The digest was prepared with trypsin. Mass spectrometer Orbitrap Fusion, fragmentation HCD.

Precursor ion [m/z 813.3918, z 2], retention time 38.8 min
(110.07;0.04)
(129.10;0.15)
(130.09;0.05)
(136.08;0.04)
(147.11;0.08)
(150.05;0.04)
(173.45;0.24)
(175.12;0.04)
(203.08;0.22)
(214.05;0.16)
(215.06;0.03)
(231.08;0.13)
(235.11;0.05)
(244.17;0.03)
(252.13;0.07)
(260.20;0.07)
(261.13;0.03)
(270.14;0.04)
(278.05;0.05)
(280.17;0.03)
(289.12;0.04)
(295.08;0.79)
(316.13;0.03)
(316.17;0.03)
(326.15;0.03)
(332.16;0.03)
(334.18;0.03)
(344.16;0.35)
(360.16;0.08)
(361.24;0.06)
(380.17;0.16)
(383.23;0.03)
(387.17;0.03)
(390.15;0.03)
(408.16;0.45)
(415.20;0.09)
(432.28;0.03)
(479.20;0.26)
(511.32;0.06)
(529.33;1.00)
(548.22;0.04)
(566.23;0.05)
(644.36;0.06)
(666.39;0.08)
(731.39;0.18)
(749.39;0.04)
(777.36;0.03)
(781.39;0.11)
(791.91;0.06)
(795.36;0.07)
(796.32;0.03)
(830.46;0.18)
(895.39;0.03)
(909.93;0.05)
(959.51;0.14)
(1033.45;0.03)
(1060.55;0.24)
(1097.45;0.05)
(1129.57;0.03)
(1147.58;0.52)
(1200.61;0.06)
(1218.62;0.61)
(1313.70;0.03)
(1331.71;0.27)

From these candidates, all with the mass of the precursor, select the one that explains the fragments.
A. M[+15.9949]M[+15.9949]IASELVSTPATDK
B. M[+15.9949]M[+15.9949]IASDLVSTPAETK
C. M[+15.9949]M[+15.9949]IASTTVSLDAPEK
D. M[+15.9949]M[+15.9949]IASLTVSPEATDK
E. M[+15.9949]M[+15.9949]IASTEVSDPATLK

Candidate E, M[+15.9949]M[+15.9949]IASTEVSDPATLK.

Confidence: firm
Annotation:
129.10 y1-H2O
130.09 y1-NH3
147.11 y1
231.08 b2-CH4SO
252.13 int PAT-H2O
260.20 y2
261.13 int M[+15.9949]I
270.14 int PAT
295.08 b2
332.16 int M[+15.9949]IA
344.16 b3-CH4SO
361.24 y3
380.17 a3
383.23 int PATL
390.15 b3-H2O
408.16 b3
415.20 b4-CH4SO
432.28 y4
479.20 b4
511.32 y5-H2O
529.33 y5
548.22 b5-H2O
566.23 b5
644.36 y6
731.39 y7
781.39 precursor-CH4SO(2+)
796.32 b7
830.46 y8
895.39 b8
959.51 y9
1033.45 b10-CH4SO
1060.55 y10
1097.45 b10
1129.57 y11-H2O
1147.58 y11
1200.61 y12-H2O
1218.62 y12
1313.70 y13-H2O
1331.71 y13